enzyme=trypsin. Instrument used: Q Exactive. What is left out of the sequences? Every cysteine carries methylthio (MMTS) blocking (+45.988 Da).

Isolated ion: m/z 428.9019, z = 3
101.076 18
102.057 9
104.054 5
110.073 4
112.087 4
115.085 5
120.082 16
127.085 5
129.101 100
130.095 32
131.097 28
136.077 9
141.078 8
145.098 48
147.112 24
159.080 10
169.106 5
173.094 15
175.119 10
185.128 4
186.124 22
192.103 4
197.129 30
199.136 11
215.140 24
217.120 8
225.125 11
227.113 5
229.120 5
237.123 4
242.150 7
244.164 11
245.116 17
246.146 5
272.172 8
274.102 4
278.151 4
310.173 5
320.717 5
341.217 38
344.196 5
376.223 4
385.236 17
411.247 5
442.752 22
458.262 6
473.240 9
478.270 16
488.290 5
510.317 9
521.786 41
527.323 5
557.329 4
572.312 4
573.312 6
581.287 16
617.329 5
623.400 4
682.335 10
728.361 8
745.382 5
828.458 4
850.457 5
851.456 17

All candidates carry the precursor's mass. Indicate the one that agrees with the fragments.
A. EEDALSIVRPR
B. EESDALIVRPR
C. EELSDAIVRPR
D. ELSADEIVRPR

D = ELSADEIVRPR.

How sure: 0.99
Peak labels:
112.09: R-NH3 immonium
175.12: y1
215.14: a2
225.13: b2-H2O
272.17: y2
274.10: SAD internal
320.72: y5++
385.24: y6++
411.25: y3-NH3
442.75: y7++
478.27: y8++
510.32: y4-NH3
521.79: y9++
623.40: y5-NH3